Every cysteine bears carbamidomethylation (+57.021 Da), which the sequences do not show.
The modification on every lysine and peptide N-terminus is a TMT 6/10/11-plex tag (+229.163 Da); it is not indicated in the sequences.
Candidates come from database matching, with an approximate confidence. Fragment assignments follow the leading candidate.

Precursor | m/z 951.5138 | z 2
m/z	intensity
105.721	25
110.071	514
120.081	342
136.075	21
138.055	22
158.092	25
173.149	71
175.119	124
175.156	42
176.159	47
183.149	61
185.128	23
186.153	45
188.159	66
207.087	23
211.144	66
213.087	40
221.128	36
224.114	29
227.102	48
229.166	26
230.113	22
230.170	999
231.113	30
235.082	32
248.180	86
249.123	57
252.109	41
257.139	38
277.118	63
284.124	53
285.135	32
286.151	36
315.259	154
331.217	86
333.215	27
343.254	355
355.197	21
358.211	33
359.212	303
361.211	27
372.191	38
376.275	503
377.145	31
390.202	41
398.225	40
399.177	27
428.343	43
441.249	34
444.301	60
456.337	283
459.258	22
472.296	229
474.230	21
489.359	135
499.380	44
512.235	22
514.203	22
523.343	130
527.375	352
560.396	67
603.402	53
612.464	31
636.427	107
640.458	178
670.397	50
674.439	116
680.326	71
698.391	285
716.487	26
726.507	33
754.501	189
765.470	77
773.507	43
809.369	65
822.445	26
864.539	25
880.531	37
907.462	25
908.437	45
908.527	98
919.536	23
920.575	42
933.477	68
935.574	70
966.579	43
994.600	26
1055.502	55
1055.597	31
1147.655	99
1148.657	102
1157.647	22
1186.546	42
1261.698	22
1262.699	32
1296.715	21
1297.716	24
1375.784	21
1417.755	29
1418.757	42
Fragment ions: y1 +K 376.28, y2 +L 489.36, y3 +N 603.40, y4 +I 716.49, y6 +FM 994.60, b1 +M 361.21, b4 +GFD 680.33, b5 +E 809.37, b6 +V 908.44, b7 +F 1055.50, b8 +M 1186.55, a1 333.22, immonium F 120.08, cleaved tag 230.17
ID: MGFDEVFMINLK
P(correct): 99%
Also possible: none
Modifications: only the fixed ones; Intensity explained: 28%; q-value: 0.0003; Taxon: Mus musculus; Order not shown by the fragments: G2-D4

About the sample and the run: The specimen is from Mus musculus. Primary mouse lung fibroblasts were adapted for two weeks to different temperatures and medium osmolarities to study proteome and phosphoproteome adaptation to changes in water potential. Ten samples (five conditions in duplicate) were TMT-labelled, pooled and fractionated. Sample conditions: material: primary lung fibroblasts; tmt channels: control, hypoosmotic, hyperosmotic, low temperature, high temperature (duplicates) mixed in one run. Proteins were digested with trypsin. Instrument: Q Exactive, HCD.